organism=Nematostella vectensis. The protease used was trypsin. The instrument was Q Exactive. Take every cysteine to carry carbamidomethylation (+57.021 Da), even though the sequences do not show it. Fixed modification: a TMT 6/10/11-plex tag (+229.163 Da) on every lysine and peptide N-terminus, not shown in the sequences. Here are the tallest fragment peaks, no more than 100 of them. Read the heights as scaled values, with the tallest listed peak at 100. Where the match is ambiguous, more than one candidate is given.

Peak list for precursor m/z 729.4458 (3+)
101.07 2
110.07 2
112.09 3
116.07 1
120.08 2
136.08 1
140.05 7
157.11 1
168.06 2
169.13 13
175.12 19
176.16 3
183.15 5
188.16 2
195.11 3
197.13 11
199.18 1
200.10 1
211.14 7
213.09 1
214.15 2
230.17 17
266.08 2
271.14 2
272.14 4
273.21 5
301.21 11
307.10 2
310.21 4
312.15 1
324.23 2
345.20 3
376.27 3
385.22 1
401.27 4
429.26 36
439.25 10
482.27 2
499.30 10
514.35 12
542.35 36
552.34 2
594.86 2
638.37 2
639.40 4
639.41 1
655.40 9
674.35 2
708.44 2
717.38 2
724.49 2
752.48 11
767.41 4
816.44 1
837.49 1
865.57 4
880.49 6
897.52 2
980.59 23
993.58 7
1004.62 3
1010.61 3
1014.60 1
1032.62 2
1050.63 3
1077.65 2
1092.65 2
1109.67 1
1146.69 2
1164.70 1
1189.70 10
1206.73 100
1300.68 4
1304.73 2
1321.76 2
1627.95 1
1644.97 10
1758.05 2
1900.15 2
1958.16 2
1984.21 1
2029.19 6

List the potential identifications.
1. AQIPLIDPVLLERPGGLR, secure

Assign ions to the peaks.
1206.73 (y11), 542.35 (b3), 429.26 (b2), 980.59 (b7), 175.12 (y1), 230.17 (cleaved tag), 169.13 (internal PV-CO), 514.35 (a3), 301.21 (b1), 752.48 (b5), 197.13 (internal PV), 1644.97 (y15), 1189.70 (y11-NH3), 499.30 (y5), 439.25 (internal PLID), 655.40 (y6), 993.58 (y9-NH3), 211.14 (internal IP), 880.49 (y8-NH3), 183.15 (internal IP-CO), 273.21 (a1), 310.21 (internal PVL), 767.41 (y7-NH3), 639.40 (b4), 865.57 (b6), 401.27 (a2), 1010.61 (y9), 112.09 (R-NH3 immonium), 897.52 (y8), 638.37 (y6-NH3), 708.44 (internal PVLLER), 482.27 (y5-NH3), 1092.65 (y10-NH3), 1304.73 (y12-NH3), 1321.76 (y12), 594.86 (y11-H2O(2+)), 1758.05 (y16), 724.49 (a5), 1077.65 (b8), 552.34 (internal PVLLE), 101.07 (Q immonium), 324.23 (internal IPL), 312.15 (internal DPV), 1627.95 (y15-NH3), 1109.67 (y10), 157.11 (y1-H2O), 213.09 (internal DP), 385.22 (y4-NH3)

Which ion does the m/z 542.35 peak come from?
The ion b3 accounts for m/z 542.35: the first 3 residues (AQI), charge 1+.